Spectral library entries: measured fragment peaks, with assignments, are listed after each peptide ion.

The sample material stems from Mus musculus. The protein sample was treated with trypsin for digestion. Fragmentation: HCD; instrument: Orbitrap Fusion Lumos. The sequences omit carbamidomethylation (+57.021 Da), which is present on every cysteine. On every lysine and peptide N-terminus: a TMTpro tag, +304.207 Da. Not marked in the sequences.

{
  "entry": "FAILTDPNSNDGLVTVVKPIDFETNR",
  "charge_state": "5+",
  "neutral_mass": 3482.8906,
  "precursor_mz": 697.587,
  "peaks": [[158.964,65],[167.081,43],[173.128,93,"VT-CO internal"],[178.262,261],[183.149,71],[184.107,42,"PN-CO internal"],[197.128,57],[201.123,90,"VT internal"],[210.025,43],[212.103,163,"PN internal"],[225.043,48],[230.170,76],[239.095,110],[299.134,109,"PNS internal"],[305.214,207,"cleaved tag"],[312.155,58],[388.288,254],[390.210,56,"y3"],[395.167,44],[396.151,44],[413.177,63,"PNSN internal"],[416.766,45],[424.288,46,"a1"],[451.320,53],[452.283,266,"b1"],[461.304,156],[496.245,43,"y8++"],[511.179,57],[523.320,758,"b2"],[528.205,101,"PNSND internal"],[532.380,90,"VK internal"],[550.191,51],[560.372,79],[568.198,97],[585.228,48,"PNSNDG internal"],[608.409,114,"a3"],[631.445,63,"VVK internal"],[635.399,45],[636.404,1000,"b3"],[653.291,50],[663.273,46],[666.321,304,"y5"],[670.315,86],[680.299,44],[681.287,90],[712.396,217,"y9++"],[732.493,138,"TVVK internal"],[749.488,268,"b4"],[757.881,41],[761.931,222,"y10++"],[781.347,128,"y6"],[811.463,79,"y11++"],[811.964,93,"y11++ isotope"],[831.560,57],[850.538,70,"b5"],[861.989,239,"y12++"],[862.489,307,"y12++ isotope"],[880.418,44],[894.432,47,"y7"],[911.518,115,"y13++"],[912.027,168,"y13++ isotope"],[947.552,53,"b6-H2O"],[965.564,312,"b6"],[991.485,648,"y8"]]
}
Match confidence: 0.99

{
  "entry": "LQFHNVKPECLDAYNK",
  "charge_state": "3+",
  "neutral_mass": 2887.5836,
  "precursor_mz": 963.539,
  "peaks": [[110.071,156,"immonium H"],[149.129,192],[149.139,259],[149.148,527],[149.159,278],[149.168,189],[149.177,103],[149.185,86],[178.259,494],[230.171,625],[232.177,328],[252.109,121,"HN internal"],[305.214,961,"cleaved tag"],[387.134,127,"PEC internal"],[388.288,592],[390.303,376,"a1"],[399.179,87,"FHN internal"],[401.749,92],[418.298,813,"b1"],[451.320,591,"y1"],[461.305,119],[472.767,199,"b5++"],[518.364,108,"a2"],[546.357,1000,"b2"],[565.363,552,"y2"],[615.245,230,"PECLD internal"],[646.419,135,"NVK internal"],[665.431,334,"a3"],[693.426,653,"b3"],[724.458,225],[728.426,394,"y3"],[737.953,128],[738.456,744,"b7++"],[783.478,120,"HNVK internal"],[799.464,793,"y4"],[802.492,325,"a4"],[830.484,499,"b4"],[914.490,334,"y5"],[916.537,135,"a5"],[930.539,92],[931.517,97,"b10++"],[944.528,915,"b5"],[973.047,97,"y11++"],[1015.603,244,"a6"],[1027.580,130,"y6"],[1041.586,106],[1043.597,573,"b6"],[1045.570,227,"b12++"],[1047.539,121],[1060.625,182],[1098.584,96,"y13++"],[1187.604,160,"y7"],[1253.557,129],[1315.766,181],[1317.779,100],[1320.776,117],[1321.782,206],[1356.218,146],[1364.735,194],[1367.236,165],[1395.688,97,"y9-H2O"],[1413.701,756,"y9"],[1447.900,101,"a7"],[1475.894,131,"b7"]]
}
Match confidence: 0.99

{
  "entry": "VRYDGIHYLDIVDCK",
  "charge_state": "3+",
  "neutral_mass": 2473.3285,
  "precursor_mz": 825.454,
  "peaks": [[110.071,224,"immonium H"],[136.076,75,"immonium Y"],[175.119,60],[178.255,99],[178.265,146],[230.170,145],[232.178,46],[305.214,97,"cleaved tag"],[308.173,32,"GIH internal"],[323.225,40],[388.287,51],[392.184,46,"YLD internal"],[404.283,52,"b1"],[419.741,163,"b4++"],[448.251,48,"b5++"],[451.321,246,"y1"],[490.798,83],[504.794,38,"b6++"],[529.240,62,"HYLD internal"],[548.370,34],[559.326,273],[560.384,35,"b2"],[564.811,107,"b7-NH3++"],[573.324,655,"b7++"],[599.883,31],[611.351,387,"y2"],[640.861,117],[654.857,269,"b8++"],[662.327,120],[684.353,33],[697.400,54],[710.361,55],[711.399,119,"b9++"],[726.379,393,"y3"],[760.397,95,"b10-NH3++"],[768.911,764,"b10++"],[769.413,1000,"b10++ isotope"],[793.427,135],[811.958,42],[819.782,42,"precursor-NH3+++"],[838.476,163,"b4"],[875.488,39],[895.498,77,"b5"],[932.502,41,"b13++"],[933.005,111],[938.529,95,"y5"],[939.532,99,"y5 isotope"],[980.589,124,"a6"],[991.557,33,"b6-NH3"],[1008.582,127,"b6"],[1053.560,119,"y6"],[1086.581,43],[1117.641,63,"a7"],[1123.591,36],[1145.639,93,"b7"],[1150.604,58],[1158.107,148],[1166.641,67,"y7"],[1329.708,35,"y8"],[1376.666,42],[1377.677,70],[1380.702,37],[1381.689,41],[1536.812,54,"b10"]]
}
Match confidence: 0.99

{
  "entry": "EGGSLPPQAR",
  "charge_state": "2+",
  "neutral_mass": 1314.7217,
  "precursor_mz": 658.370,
  "peaks": [[112.087,27,"immonium R-NH3"],[158.092,22,"y1-NH3"],[175.119,195,"y1"],[178.263,96],[210.025,23],[226.119,28],[229.130,20,"y2-NH3"],[230.171,124],[246.156,21,"y2"],[288.202,20],[297.156,29,"PQA internal"],[305.215,51,"cleaved tag"],[312.167,40],[320.225,38],[323.171,67,"PPQ internal"],[323.225,47],[329.193,21],[348.256,36],[394.208,54,"PPQA internal"],[406.263,33,"a1"],[411.235,64],[412.219,27],[434.258,130,"b1"],[451.321,33],[454.242,46,"y4-NH3"],[471.268,40,"y4"],[491.279,27,"b2"],[508.288,148],[534.270,23],[539.331,181],[540.334,190],[548.301,42,"b3"],[551.295,362,"y5-NH3"],[568.321,314,"y5"],[607.339,26,"a4"],[617.325,46,"b4-H2O"],[635.333,227,"b4"],[649.361,52,"precursor-H2O++"],[681.406,43,"y6"],[720.423,116,"a5"],[730.406,85,"b5-H2O"],[748.417,395,"b5"],[749.458,35],[768.438,27,"y7"],[776.386,80],[825.461,42,"y8"],[882.481,370,"y9"],[1011.527,59],[1068.544,32],[1070.584,23,"b8"],[1084.561,23],[1086.568,150],[1137.568,24],[1138.573,46],[1140.586,58],[1141.585,121],[1143.587,79],[1155.593,306],[1158.605,1000],[1161.611,509],[1184.588,22],[1185.589,28],[1186.597,63],[1190.608,27]]
}
Match confidence: 0.99